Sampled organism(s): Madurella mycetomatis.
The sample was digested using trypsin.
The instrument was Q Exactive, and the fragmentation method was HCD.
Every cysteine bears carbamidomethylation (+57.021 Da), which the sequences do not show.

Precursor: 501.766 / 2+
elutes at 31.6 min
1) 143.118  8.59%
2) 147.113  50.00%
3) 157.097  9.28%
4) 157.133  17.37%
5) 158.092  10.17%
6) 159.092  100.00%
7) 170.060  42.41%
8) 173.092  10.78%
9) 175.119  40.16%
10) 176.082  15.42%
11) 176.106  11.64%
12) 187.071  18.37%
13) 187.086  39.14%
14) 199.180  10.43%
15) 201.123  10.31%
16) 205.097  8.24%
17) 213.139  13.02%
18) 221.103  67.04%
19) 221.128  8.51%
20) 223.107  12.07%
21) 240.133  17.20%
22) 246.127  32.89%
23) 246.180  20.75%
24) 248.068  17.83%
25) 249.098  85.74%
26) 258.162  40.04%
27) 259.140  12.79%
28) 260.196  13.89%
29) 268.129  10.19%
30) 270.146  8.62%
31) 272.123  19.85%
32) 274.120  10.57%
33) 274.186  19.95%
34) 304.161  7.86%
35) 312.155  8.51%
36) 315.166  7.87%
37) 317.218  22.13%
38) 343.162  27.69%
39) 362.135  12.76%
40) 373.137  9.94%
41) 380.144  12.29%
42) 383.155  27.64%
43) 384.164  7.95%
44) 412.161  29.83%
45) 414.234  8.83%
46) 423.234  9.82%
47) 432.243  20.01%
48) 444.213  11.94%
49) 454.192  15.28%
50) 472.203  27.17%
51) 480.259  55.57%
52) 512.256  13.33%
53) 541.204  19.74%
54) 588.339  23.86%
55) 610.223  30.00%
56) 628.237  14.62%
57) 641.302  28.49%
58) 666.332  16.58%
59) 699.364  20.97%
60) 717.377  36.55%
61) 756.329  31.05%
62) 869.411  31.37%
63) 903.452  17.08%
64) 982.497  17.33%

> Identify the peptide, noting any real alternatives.
VWEGVDAVK [99%]

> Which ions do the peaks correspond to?
147.113	y1
246.180	y2
317.218	y3
432.243	y4
588.339	y6
717.377	y7
903.452	y8
414.234	y4-H2O
699.364	y7-H2O
258.162	a2
272.123	internal GVD
343.162	internal GVDA
159.092	immonium W

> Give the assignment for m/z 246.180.
The peak at m/z 246.180 is y2: the last 2 residues (VK), charge 1+.

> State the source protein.
Nucleoside diphosphate kinase (MMYC01_204891, A0A175VZ89), residues 77 to 85.

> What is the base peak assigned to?
The signal at m/z 159.092 corresponds to immonium W, namely the immonium ion of tryptophan.

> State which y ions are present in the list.
y1, y2, y3, y4, y6, y7 and y8.